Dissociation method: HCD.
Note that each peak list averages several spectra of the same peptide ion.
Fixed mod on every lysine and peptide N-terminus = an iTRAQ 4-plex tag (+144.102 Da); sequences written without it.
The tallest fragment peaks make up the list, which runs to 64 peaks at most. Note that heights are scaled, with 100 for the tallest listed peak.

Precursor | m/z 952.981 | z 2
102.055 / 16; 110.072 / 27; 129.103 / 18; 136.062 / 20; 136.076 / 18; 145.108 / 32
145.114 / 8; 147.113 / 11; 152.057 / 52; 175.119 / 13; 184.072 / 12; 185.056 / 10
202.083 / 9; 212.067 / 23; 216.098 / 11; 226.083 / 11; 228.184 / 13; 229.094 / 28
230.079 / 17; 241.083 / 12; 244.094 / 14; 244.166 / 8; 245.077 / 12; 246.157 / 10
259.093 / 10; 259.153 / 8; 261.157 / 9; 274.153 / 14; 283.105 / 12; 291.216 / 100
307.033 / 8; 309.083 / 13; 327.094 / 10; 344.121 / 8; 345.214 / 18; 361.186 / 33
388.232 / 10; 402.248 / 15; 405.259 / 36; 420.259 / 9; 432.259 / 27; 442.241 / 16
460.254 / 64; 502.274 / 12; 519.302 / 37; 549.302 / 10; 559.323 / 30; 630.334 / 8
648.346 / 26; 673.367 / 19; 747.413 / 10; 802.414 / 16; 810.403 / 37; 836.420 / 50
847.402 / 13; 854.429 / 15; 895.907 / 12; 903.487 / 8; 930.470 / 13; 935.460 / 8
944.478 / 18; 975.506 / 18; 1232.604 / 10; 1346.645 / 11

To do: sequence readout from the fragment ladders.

The neutral mass calculated from the precursor m/z 952.981 and charge 2+ is 1903.947 Da.

y series read C-terminus first; origin at water plus a proton (19.018):
y1 291.216: +272.198 = K(+144.10)
y2 405.259: +114.043 = N
y3 519.302: +114.043 = N
y4 648.346: +129.044 = E
y5 747.413: +99.067 = V
y7 975.506: +228.093 = a mass that would fit D + L/I, or E + V, or M + P, or N + N
y9 1232.604: +257.098 = a mass that would fit A + W, or E + Q
y10 1346.645: +114.041 = N
Mass difference, last y ion to MH+: 558.31 = an unresolved gap

Reading the b ions from the N-terminus, with a proton (1.007) as the start:
b1 274.153: +273.146 = E with the terminal +144.10
b2 361.186: +87.033 = S
b3 460.254: +99.068 = V
b4 559.323: +99.069 = V
b5 673.367: +114.044 = N
b6 802.414: +129.047 = E
b7 930.470: +128.056 = Q

The steps fix ESVVNEQ{228.093}VENNK, where a mass stands for residues that they leave open.

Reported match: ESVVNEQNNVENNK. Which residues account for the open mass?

The gap of 228.093 is NN, calculated 228.086.
Whole peptide: calculated 1903.948 Da, measured 1903.947.

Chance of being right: 99%
Matched peaks: y1 291.216, y2 405.259, y3 519.302, y4 648.346, y5 747.413, y7 975.506, y9 1232.604, y10 1346.645, b1 274.153, b2 361.186, b3 460.254, b4 559.323, b5 673.367, b6 802.414, b7 930.470, y2-NH3 388.232, y3-NH3 502.274, y4-H2O 630.334, b3-H2O 442.241, a1 246.157, a3 432.259, precursor-NH3++ 944.478, int. NE-CO 216.098, int. NE-H2O 226.083, int. NN 229.094, int. NE 244.094, E immonium 102.055, tag ion 145.108